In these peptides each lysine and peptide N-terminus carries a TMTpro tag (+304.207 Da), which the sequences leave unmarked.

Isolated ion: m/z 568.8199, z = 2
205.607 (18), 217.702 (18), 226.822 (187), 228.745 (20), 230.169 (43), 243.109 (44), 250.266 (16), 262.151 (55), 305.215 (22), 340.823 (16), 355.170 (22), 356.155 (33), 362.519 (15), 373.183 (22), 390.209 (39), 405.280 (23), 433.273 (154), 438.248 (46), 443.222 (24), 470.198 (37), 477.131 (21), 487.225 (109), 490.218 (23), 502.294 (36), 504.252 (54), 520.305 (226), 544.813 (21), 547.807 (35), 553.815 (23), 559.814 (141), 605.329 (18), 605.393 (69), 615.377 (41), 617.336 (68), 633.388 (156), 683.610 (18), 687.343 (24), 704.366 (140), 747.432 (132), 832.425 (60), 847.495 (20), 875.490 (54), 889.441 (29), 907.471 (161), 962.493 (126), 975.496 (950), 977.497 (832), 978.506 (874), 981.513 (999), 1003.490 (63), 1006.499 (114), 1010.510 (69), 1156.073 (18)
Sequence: QSLNQSR - almost certain, 99%
Modified residues: only the fixed ones
Elemental formula: C40[13C]7H82N14[15N]2O16
Calculated monoisotopic mass: 1135.6270 Da
Explained intensity: 24%
Cleavages seen: 5 of 6
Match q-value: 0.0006
Source protein: Lipoprotein (Bd0050, Q6MRM5)
Taxon: Bdellovibrio bacteriovorus
Peak annotations:
y2	262.15
y3	390.21
y4	504.25
y5	617.34
y6	704.37
b1	433.27
b2	520.31
b3	633.39
b4	747.43
b5	875.49
y3-NH3	373.18
y4-NH3	487.23
y6-NH3	687.34
b2-H2O	502.29
b3-H2O	615.38
a1	405.28
a3	605.39
a5	847.50
parent-H2O^2+	559.81
SLNQ internal	443.22
whole tag	305.22

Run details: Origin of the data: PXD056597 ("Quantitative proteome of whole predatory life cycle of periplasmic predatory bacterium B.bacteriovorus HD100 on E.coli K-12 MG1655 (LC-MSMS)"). The sample material stems from Bdellovibrio bacteriovorus HD100. Conditions of this sample: strain: HD100 and K-12 MG1655; material: cell pellet; genotype: wild type; medium: Ca/HEPES buffer. The proteins underwent trypsin digestion. The data come from Orbitrap Fusion Lumos.